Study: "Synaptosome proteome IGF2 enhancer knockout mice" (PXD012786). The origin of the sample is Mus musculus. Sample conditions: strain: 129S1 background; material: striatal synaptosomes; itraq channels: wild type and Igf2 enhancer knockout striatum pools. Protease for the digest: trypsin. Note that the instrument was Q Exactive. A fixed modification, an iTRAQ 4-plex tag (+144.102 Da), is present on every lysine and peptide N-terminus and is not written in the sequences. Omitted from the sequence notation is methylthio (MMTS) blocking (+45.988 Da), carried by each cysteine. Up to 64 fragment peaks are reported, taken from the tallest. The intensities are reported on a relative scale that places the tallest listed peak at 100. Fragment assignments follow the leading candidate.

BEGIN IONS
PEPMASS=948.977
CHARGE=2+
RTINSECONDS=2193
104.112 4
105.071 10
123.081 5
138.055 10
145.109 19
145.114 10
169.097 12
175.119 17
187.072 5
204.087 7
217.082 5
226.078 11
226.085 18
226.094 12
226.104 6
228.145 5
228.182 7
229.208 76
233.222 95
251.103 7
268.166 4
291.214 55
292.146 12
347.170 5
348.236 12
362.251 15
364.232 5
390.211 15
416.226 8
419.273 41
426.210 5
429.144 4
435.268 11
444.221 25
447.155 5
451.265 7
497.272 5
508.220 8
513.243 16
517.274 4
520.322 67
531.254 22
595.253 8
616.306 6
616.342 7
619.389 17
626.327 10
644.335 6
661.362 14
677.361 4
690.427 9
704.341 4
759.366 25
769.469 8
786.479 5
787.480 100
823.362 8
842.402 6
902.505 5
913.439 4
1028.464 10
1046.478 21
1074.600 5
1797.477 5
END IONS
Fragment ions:
787.480 y7
520.322 y4
291.214 y1
419.273 y3
759.366 b6-CH4SO
444.221 b3-CH4SO
531.254 b4-CH4SO
1046.478 b9-CH4SO
145.109 whole tag
619.389 y5
362.251 y2
292.146 b1
690.427 y6
823.362 b6
508.220 b3
769.469 y7-H2O
595.253 b4
644.335 b5-CH4SO
902.505 y8
1074.600 y10
497.272 int(PAVTGA)
268.166 int(PAV)
Ranking:
#1 M(+15.99)SESLDTADPAVTGAK - 99%
Modified residues: oxidation on M1; Bond coverage: 12 of 15; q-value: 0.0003; From protein: Ras-related protein Rab-3A (Rab3a, P63011); Residues: 187-202; Species: Mus musculus; Observed mass: 1895.939 Da; Residues whose order the peaks leave open: S2-E3, L5-D6, T7-A8